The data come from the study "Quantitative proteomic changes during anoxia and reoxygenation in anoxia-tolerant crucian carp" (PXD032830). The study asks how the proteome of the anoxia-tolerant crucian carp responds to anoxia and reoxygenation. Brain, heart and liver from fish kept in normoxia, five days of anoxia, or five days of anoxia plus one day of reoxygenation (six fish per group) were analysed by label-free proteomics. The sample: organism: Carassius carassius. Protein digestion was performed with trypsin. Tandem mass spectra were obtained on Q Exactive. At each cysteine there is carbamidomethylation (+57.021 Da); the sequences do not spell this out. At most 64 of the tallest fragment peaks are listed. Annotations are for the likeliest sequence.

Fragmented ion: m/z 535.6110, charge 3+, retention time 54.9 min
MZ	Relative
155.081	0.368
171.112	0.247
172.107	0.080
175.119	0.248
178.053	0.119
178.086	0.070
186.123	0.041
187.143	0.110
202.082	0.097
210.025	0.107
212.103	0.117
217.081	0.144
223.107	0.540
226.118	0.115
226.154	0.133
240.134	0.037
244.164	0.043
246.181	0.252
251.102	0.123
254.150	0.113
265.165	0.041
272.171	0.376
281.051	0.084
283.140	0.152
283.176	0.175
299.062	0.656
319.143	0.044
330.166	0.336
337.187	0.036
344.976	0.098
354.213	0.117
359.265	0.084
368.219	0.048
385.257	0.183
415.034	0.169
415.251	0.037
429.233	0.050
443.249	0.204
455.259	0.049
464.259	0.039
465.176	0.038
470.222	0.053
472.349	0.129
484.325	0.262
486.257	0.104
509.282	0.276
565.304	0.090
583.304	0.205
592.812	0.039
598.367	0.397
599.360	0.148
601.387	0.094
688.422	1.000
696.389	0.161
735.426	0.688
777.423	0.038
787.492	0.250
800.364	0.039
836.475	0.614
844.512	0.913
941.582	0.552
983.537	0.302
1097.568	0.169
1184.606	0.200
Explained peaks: 171.112 = b2+, 175.119 = y1+, 240.134 = b3-H2O+, 272.171 = y2+, 368.219 = y6++, 385.257 = y3+, 464.259 = internal HNVL, 484.325 = y4+, 592.812 = y10++, 598.367 = y5+, 735.426 = y6+, 836.475 = y7+, 983.537 = y8+, 1184.606 = y10+
Likeliest peptide: VASYSNFTHNVLPR
Confidence: confident, 99%
Modifications: none | Calculated monoisotopic mass: 1603.8107 Da | Precursor mass error: +0.3 ppm | Bonds covered: 10 of 13 | Observed mass: 1603.811 Da | Order not shown by the fragments: V1-A2, S3-Y4, S5-N6